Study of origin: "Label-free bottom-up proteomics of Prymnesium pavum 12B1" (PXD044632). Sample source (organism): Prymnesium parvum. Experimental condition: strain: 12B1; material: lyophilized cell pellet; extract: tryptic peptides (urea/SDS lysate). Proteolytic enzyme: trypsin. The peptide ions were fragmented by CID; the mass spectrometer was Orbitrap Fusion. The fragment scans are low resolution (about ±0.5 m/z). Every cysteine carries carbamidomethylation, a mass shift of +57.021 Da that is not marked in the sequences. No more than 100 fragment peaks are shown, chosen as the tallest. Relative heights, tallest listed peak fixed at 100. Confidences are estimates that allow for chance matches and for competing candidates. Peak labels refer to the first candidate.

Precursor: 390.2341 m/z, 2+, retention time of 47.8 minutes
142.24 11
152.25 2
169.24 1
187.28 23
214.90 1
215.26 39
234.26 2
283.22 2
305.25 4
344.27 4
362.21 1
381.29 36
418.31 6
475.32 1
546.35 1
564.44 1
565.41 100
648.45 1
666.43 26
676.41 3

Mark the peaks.
mz,ion
305.25,y3
418.31,y4
565.41,y5
666.43,y6
215.26,b2
362.21,b3
475.32,b4
546.35,b5
648.45,y6-H2O
344.27,b3-H2O
187.28,a2
381.29,precursor-H2O^2

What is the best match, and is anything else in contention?
ITFIASK
How sure: high, 99%
Other candidates: nothing close

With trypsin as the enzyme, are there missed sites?
None.

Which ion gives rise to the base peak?
Ion: y5. m/z: 565.41. Corresponds to the last 5 residues (FIASK), charge 1+.

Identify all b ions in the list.
b2, b3, b4 and b5.

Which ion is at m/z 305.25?
m/z 305.25 corresponds to y3, i.e. the last 3 residues (ASK), charge 1+.